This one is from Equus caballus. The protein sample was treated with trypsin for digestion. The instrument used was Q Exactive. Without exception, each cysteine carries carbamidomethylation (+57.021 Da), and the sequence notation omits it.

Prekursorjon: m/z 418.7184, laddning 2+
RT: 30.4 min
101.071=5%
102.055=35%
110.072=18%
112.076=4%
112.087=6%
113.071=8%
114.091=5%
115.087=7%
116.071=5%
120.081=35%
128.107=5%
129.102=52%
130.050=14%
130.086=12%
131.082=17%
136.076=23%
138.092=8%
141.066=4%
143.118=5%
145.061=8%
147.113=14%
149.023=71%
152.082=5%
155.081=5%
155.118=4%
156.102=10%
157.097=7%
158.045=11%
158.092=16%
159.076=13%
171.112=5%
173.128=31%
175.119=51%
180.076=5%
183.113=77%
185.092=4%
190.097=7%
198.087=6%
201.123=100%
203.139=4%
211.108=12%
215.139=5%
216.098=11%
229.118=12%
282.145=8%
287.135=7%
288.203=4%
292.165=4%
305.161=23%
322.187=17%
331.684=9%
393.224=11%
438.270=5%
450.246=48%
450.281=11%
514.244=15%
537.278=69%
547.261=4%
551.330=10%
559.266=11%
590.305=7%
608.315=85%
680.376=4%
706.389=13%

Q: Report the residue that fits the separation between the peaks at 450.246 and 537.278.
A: Gap of 87.032 observed, consistent with residue mass 87.032 for serine (S).

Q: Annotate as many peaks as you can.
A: y1 175.119 | y2 322.187 | y3 393.224 | y4 450.246 | y5 537.278 | y6 608.315 | b2 229.118 | y1-NH3 158.092 | y2-NH3 305.161 | y6-H2O 590.305 | b2-H2O 211.108 | b3-H2O 282.145 | a1 102.055 | a2 201.123 | internal AS-CO 131.082 | internal AS-H2O 141.066 | internal VA-CO 143.118 | internal SG 145.061 | internal AS 159.076 | internal VA 171.112 | internal ASG-H2O 198.087 | internal ASG 216.098 | internal ASGA 287.135 | R-NH3 immonium 112.087 | F immonium 120.081

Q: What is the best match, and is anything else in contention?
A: EVASGAFR
Conf.: very strong

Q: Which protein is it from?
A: Chondroadherin (CHAD, A0A9L0TS53), residues 89 to 96.

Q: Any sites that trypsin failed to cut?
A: None.

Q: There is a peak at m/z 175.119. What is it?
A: Ion y1 is the peak at m/z 175.119: the last residue (R), charge 1+.

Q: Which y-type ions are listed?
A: y1, y2, y3, y4, y5 and y6.